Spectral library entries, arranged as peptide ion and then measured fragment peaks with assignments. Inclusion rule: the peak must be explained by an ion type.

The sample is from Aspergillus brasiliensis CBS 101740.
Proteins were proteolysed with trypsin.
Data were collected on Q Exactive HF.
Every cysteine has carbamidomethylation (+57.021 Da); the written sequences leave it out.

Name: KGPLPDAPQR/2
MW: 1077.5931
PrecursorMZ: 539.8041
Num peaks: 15
84.081 999 imm K-NH3
86.097 131 imm L/I
101.108 91 a1
112.088 60 imm R-NH3
175.119 189 y1
342.175 238 y6^2
368.264 135 a4
396.257 119 b4
447.248 77 y8^2
471.268 526 y4
608.345 116 b6
683.348 866 y6
796.440 74 y7
893.487 70 y8
950.499 414 y9
Probability: 0.99

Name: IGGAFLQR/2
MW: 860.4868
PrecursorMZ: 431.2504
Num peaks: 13
86.097 999 imm L/I
112.088 40 imm R-NH3
120.081 81 imm F
143.118 60 a2
171.113 104 b2
175.119 139 y1
228.133 79 b3
303.178 47 y2
399.236 36 y3-NH3
416.261 34 y3
563.330 75 y4
691.391 66 y6
748.409 239 y7
Probability: 0.99

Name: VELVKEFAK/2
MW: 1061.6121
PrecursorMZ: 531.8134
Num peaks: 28
84.081 115 imm K-NH3
86.097 999 imm L/I
102.055 49 imm E
120.081 41 imm F
129.102 209 y1-H2O
130.086 70 y1-NH3
147.112 137 y1
201.123 325 a2
215.139 29 internal EL-CO
218.149 48 y2
225.123 24 internal EL-H2O
229.118 415 b2
243.133 30 internal EL
311.678 28 y5^2
342.202 108 b3
365.218 71 y3
417.760 102 y7^2
450.244 33 b8-NH3^2
473.271 97 y8-H2O^2
476.250 68 y4-H2O
482.279 62 y8^2
494.261 103 y4
604.344 38 y5-H2O
622.353 201 y5
680.392 25 b6-H2O
721.424 188 y6
834.511 202 y7
963.544 51 y8
Probability: 0.99